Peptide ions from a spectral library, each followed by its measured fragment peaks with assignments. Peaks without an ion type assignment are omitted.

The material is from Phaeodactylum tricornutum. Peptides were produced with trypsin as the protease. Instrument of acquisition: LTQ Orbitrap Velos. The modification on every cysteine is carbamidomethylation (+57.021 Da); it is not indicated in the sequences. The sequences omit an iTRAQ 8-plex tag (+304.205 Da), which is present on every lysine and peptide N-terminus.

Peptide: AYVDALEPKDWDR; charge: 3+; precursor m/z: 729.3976
102.055 | 0.10 (E immonium)
136.076 | 0.28 (Y immonium)
175.119 | 0.77 (y1)
263.138 | 0.12 (internal-YV)
305.209 | 0.25 (tag ion)
376.247 | 0.80 (b1)
449.202 | 0.08 (internal-YVDA)
476.225 | 0.80 (y3)
539.310 | 0.39 (b2)
560.804 | 1.00 (y6²⁺)
591.253 | 0.12 (y4)
625.328 | 0.22 (y7²⁺)
638.381 | 0.20 (b3)
681.865 | 0.08 (y8²⁺)
682.367 | 0.10 (y8²⁺ 13C)
717.387 | 0.72 (y9²⁺)
723.395 | 0.15 (precursor-H2O³⁺)
753.405 | 0.62 (b4)
774.901 | 0.15 (y10²⁺)
824.441 | 0.65 (b5)
855.975 | 0.29 (b10²⁺)
905.967 | 0.35 (y12²⁺)
937.528 | 0.23 (b6)
1006.529 | 0.15 (b12²⁺)
1023.539 | 0.18 (y5)
1066.574 | 0.29 (b7)
1103.573 | 0.08 (y6-NH3)
1120.603 | 0.62 (y6)
1249.643 | 0.14 (y7)
1250.654 | 0.14 (y7 13C)
1362.707 | 0.10 (y8)
1433.769 | 0.09 (y9)
1548.787 | 0.09 (y10)
Estimated confidence: firm, 99%

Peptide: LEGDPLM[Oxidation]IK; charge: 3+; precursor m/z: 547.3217
102.055 | 0.02 (E immonium)
173.055 | 0.01 (internal-GD)
183.149 | 0.09 (internal-PL-CO)
211.144 | 0.05 (internal-PL)
233.132 | 0.08 (internal-LM[Oxidation]-CO)
261.126 | 0.02 (internal-LM[Oxidation])
282.702 | 0.02 (y2²⁺)
284.088 | 0.03 (internal-EGD-H2O)
302.098 | 0.03 (internal-EGD)
305.209 | 0.10 (tag ion)
324.221 | 0.06 (y3-CH4SO²⁺)
356.221 | 0.05 (y3²⁺)
358.179 | 0.07 (internal-PLM[Oxidation])
390.297 | 0.02 (a1)
418.293 | 0.16 (b1)
429.289 | 0.08 (y5-CH4SO²⁺)
451.315 | 0.54 (y1)
461.290 | 0.07 (y5²⁺)
519.339 | 0.03 (a2)
525.989 | 0.09 (precursor-CH4SO³⁺)
564.398 | 0.37 (y2)
604.358 | 0.06 (b3)
647.438 | 0.15 (y3-CH4SO)
701.373 | 0.08 (b4-H2O)
711.433 | 0.21 (y3)
719.383 | 1.00 (b4)
760.521 | 0.02 (y4-CH4SO)
816.438 | 0.12 (b5)
824.517 | 0.03 (y4)
901.528 | 0.05 (a6)
929.520 | 0.20 (b6)
1076.559 | 0.04 (b7)
Estimated confidence: firm, 99%

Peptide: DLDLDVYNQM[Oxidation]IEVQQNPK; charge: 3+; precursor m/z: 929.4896
101.071 | 0.07 (Q immonium)
136.075 | 0.20 (Y immonium)
243.109 | 0.11 (internal-NQ)
243.133 | 0.06 (internal-IE)
274.688 | 0.06 (y2²⁺)
276.101 | 0.06 (internal-QM[Oxidation])
278.114 | 0.07 (internal-YN)
305.210 | 0.12 (tag ion)
420.235 | 0.10 (b1)
451.316 | 0.23 (y1)
533.319 | 0.07 (b2)
548.367 | 1.00 (y2)
648.346 | 0.19 (b3)
662.411 | 0.26 (y3)
761.432 | 0.14 (b4)
773.446 | 0.11 (y4-NH3)
790.468 | 0.17 (y4)
876.457 | 0.51 (b5)
901.504 | 0.16 (y5-NH3)
918.526 | 0.22 (y5)
975.526 | 0.64 (b6)
1017.599 | 0.17 (y6)
1138.589 | 0.36 (b7)
1146.636 | 0.20 (y7)
1252.631 | 0.22 (b8)
1259.732 | 0.06 (y8)
1380.690 | 0.14 (b9)
1640.817 | 0.06 (b11)
Estimated confidence: firm, 99%